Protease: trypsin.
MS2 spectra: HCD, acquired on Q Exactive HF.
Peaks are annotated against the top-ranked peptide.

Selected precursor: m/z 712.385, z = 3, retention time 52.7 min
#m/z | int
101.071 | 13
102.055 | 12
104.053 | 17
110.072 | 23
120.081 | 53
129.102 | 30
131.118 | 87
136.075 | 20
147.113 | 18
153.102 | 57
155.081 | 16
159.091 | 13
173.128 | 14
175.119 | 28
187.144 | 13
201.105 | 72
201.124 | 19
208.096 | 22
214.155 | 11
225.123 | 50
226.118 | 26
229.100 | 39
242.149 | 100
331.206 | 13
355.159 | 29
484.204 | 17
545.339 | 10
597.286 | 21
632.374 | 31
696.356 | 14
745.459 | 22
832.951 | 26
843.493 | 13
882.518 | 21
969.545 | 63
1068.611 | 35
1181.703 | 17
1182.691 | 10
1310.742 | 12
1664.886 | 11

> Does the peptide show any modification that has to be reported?
Yes - oxidation on M4.

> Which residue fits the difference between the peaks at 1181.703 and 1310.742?
The match is glutamate (E): gap 129.039, residue mass 129.043.

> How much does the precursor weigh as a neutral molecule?
2134.133 Da; that is (m/z − 1.00728) times 3.

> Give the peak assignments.
175.119 [y1 +R], 331.206 [y3 +GV], 545.339 [y5 +TL], 632.374 [y6 +S], 745.459 [y7 +L], 882.518 [y8 +H], 969.545 [y9 +S], 1068.611 [y10 +V], 1181.703 [y11 +L], 1310.742 [y12 +E], 1664.886 [y16], 832.951 [y16^2], 226.118 [internal-PGA], 355.159 [internal-PGAE], 484.204 [internal-PGAEE], 597.286 [internal-PGAEEL], 102.055 [imm(E)], 104.053 [imm(M)], 110.072 [imm(H)]

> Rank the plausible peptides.
ILPM(+15.99)PGAEELVSHLSTLGVR, probable

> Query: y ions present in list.
y1, y3, y5, y6, y7, y8, y9, y10, y11, y12 and y16.